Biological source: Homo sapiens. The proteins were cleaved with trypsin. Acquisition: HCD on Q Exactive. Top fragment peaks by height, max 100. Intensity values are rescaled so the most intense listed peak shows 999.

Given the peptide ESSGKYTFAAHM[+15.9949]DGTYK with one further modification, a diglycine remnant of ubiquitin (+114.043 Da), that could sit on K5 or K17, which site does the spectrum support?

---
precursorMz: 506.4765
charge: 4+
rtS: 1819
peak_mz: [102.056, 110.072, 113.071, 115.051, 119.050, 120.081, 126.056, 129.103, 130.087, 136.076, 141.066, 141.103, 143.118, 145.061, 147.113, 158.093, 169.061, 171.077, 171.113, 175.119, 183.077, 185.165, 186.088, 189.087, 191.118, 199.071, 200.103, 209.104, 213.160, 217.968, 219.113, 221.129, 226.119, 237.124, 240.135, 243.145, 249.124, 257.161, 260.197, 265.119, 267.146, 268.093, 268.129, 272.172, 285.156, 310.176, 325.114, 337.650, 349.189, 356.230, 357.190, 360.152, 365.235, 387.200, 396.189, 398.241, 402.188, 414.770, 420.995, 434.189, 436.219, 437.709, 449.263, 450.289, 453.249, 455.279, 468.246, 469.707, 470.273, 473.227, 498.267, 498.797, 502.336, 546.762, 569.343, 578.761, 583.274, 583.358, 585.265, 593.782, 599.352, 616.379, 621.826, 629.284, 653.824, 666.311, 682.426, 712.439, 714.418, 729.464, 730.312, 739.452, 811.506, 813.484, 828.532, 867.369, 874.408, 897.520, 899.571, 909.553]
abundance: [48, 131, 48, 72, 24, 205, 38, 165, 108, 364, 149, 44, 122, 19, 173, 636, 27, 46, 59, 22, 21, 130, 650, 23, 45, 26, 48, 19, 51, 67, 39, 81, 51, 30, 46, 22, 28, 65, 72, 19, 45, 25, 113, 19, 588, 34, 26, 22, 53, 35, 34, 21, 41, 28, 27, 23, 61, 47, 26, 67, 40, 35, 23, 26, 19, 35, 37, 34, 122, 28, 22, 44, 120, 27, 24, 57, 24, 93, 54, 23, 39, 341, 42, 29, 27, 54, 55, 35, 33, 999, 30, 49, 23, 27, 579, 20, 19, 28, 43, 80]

K5 is the site: ESSGK[+114.0429]YTFAAHM[+15.9949]DGTYK. On the basis of y1 at 147.113, y4 at 468.246 and b10++ at 578.761, the site that fits is K5, not K17.

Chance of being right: 99%
Matched peaks: 102.056 is a1 | 110.072 is imm H | 120.081 is imm F | 129.103 is y1-H2O | 130.087 is y1-NH3 | 136.076 is imm Y | 147.113 is y1 | 189.087 is a2 | 199.071 is b2-H2O | 310.176 is y2 | 437.709 is y8-CH4SO++ | 468.246 is y4 | 469.707 is y8++ | 578.761 is b10++ | 583.274 is y5 | 585.265 is b5-H2O | 629.284 is y11++ | 666.311 is y6-CH4SO | 730.312 is y6 | 874.408 is y8-CH4SO